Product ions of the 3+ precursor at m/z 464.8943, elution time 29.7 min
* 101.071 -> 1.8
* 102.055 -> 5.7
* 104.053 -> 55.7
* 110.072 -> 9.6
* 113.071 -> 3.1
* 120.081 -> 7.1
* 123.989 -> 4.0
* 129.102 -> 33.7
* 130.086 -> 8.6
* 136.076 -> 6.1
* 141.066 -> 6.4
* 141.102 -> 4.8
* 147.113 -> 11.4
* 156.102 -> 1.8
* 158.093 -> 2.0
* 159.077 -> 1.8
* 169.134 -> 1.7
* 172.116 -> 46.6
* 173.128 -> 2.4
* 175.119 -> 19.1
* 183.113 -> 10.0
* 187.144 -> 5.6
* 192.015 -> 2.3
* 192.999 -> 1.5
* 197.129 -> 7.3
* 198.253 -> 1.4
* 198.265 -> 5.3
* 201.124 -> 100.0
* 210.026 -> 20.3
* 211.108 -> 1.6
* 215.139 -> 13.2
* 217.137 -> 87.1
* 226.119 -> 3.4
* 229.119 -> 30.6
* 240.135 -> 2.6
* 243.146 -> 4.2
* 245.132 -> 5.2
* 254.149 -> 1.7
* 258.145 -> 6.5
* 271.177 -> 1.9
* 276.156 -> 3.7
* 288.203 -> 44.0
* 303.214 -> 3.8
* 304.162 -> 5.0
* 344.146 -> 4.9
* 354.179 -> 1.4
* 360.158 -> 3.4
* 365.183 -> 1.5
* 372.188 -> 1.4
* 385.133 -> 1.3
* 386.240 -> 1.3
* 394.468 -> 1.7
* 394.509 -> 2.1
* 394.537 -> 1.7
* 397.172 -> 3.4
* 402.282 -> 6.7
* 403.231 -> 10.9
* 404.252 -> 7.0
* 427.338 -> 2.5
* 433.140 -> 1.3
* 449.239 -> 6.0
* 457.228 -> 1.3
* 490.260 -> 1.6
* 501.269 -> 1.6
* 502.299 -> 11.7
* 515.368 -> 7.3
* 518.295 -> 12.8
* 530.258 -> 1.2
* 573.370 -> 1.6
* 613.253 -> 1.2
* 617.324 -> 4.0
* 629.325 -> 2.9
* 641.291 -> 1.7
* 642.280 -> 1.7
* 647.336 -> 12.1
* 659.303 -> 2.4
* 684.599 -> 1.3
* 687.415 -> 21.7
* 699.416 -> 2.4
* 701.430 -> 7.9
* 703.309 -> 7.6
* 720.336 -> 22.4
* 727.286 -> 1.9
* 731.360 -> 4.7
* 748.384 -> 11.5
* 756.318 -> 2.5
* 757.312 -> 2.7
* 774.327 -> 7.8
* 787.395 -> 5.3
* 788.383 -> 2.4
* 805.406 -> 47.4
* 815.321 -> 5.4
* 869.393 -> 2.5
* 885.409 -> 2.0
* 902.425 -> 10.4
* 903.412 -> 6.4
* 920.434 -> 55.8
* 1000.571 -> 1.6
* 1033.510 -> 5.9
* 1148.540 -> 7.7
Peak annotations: 217.137 [a2]; 920.434 [y8]; 104.053 [M immonium]; 805.406 [y7]; 129.102 [y1-H2O]; 518.295 [y4]; 647.336 [y5]; 748.384 [y6]; 147.113 [y1]; 902.425 [y8-H2O]; 130.086 [y1-NH3]; 1148.540 [y10]; 404.252 [y3]; 258.145 [y2-H2O]; 903.412 [y8-NH3]; 1033.510 [y9]; 102.055 [E immonium]; 787.395 [y7-H2O]; 245.132 [b2]; 344.146 [int. DLD]; 731.360 [y6-NH3]; 276.156 [y2]; 360.158 [b3]; 629.325 [y5-H2O]; 788.383 [y7-NH3]; 501.269 [y4-NH3]; 372.188 [int. ENK]; 354.179 [int. ENK-H2O]; 457.228 [int. IDLD]; 386.240 [y3-H2O]
Possible identities:
1. MIDLDGTENKEK (99%)
PTMs: none
Formula: C57H97N15O23S
Theoretical neutral mass: 1391.6602 Da
Cleavages seen: 10 of 11
Organism: Schistosoma mansoni
Measured neutral mass: 1391.661 Da
Stretches of unproven order: M1-I2

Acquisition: Sample: Schistosoma mansoni. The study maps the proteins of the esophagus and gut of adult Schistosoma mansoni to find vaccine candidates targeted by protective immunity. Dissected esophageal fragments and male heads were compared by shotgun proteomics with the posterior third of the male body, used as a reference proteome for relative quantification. Protease: trypsin.